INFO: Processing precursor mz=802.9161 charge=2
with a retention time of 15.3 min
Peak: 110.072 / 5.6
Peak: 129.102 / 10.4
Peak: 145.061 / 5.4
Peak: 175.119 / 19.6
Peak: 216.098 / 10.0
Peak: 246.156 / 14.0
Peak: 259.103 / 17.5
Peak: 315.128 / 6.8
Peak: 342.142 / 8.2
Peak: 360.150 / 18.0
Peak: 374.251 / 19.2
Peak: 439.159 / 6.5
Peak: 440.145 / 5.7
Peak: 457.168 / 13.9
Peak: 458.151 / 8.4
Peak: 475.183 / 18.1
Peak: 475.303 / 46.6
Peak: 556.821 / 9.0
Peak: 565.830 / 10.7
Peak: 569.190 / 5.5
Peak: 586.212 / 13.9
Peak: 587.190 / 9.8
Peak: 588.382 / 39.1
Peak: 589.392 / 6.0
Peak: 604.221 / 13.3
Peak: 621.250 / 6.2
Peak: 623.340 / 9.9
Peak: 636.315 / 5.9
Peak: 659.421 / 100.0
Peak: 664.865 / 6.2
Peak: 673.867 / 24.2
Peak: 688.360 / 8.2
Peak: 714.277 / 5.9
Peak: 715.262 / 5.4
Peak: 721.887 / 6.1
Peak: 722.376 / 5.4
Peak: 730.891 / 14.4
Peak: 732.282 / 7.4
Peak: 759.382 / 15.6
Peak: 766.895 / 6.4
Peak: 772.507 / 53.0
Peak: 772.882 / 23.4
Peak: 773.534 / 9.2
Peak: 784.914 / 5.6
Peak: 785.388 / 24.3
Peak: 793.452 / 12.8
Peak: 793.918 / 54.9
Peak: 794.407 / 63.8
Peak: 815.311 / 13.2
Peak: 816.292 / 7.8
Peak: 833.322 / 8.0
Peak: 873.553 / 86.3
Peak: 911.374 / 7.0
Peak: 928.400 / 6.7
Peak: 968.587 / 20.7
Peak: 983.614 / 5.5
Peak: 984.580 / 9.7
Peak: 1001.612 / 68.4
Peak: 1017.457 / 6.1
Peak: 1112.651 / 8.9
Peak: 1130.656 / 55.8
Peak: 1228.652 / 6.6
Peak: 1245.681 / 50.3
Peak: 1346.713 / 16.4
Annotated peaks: 145.061 [b2] | 175.119 [y1] | 216.098 [int NT] | 246.156 [y2] | 259.103 [b3] | 342.142 [b4-H2O] | 360.150 [b4] | 374.251 [y3] | 457.168 [b5-H2O] | 458.151 [b5-NH3] | 475.183 [b5] | 475.303 [y4] | 556.821 [y10-H2O(2+)] | 565.830 [y10(2+)] | 586.212 [b6-H2O] | 587.190 [b6-NH3] | 588.382 [y5] | 604.221 [b6] | 623.340 [y11(2+)] | 659.421 [y6] | 664.865 [y12-H2O(2+)] | 673.867 [y12(2+)] | 714.277 [b7-H2O] | 715.262 [b7-NH3] | 721.887 [y13-H2O(2+)] | 722.376 [y13-NH3(2+)] | 730.891 [y13(2+)] | 732.282 [b7] | 772.507 [y7] | 793.918 [precursor-H2O(2+)] | 794.407 [precursor-NH3(2+)] | 815.311 [b8-H2O] | 816.292 [b8-NH3] | 833.322 [b8] | 873.553 [y8] | 928.400 [b9-H2O] | 984.580 [y9-NH3] | 1001.612 [y9] | 1017.457 [b10] | 1112.651 [y10-H2O] | 1130.656 [y10] | 1228.652 [y11-NH3] | 1245.681 [y11] | 1346.713 [y12]
Proposed peptides: {"SGNTDEQTIALTKAR": "99%"}
Mods: none
Chemical formula: C65H113N21O26
Explained intensity: 83%
Source protein: Bifunctional chorismate mutase/prephenate dehydratase (Amuc_0009, B2UL67)
Organism: Akkermansia muciniphila
Precursor neutral mass: 1603.818 Da
Order not fixed by the main ion series: S1-G2

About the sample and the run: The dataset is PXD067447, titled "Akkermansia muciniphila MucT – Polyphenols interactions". The specimen is from Akkermansia muciniphila ATCC BAA-835. Protease used: trypsin. Recorded with HCD fragmentation (instrument: Orbitrap Exploris 480).